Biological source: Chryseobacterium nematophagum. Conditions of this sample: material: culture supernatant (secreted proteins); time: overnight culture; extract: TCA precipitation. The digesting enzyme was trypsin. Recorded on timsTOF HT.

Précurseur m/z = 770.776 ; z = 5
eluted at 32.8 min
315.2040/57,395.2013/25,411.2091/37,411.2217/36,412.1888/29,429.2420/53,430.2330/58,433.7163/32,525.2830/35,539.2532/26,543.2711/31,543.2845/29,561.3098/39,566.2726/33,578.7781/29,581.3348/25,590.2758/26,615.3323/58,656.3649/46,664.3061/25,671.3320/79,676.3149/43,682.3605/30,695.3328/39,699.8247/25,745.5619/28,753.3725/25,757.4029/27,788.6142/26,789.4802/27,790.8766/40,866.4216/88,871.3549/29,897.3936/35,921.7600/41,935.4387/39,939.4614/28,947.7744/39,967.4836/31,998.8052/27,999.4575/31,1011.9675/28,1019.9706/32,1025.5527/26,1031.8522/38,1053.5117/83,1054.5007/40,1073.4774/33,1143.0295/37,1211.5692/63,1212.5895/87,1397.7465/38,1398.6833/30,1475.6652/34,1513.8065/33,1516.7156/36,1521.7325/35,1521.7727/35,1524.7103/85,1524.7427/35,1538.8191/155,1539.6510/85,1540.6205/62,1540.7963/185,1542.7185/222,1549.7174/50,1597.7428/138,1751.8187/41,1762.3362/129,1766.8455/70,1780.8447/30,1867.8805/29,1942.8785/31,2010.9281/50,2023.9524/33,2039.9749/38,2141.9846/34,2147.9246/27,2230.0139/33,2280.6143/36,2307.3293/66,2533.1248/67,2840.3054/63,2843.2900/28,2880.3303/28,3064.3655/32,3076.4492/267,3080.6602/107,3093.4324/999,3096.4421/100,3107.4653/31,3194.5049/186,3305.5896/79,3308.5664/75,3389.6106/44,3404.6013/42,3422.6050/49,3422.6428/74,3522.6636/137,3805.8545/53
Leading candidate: LDVTNLTPGVHAVHIHEKGDC(cam)SAADGTSTGGHWNPAK 99%
Formula: C164H253N51O55S; Calculated mass: 3848.8289 Da; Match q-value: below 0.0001; Organism: Chryseobacterium nematophagum
Annotation:
- y30, 3093.43
- y30-NH3, 3076.45
- y31, 3194.50
- y31²⁺, 1597.74
- y34, 3522.66
- y8, 866.42
- y12, 1212.59
- y24, 2533.12
- y27, 2840.31
- b35³⁺, 1211.57
- int TNLT, 430.23
- y5, 615.33
- y3, 315.20
- b4, 429.24
- b31²⁺, 1549.72
- b6, 656.36
- b33-NH3, 3404.60
- y10, 1054.50
- b4-H2O, 411.22
- y21²⁺, 1073.48
- y8²⁺, 433.72
- y9, 967.48
- b5, 543.27
- y29³⁺, 999.46
- b27²⁺, 1398.68
- b7, 757.40
- y13²⁺, 664.31
- int HEK, 395.20
- y14²⁺, 699.82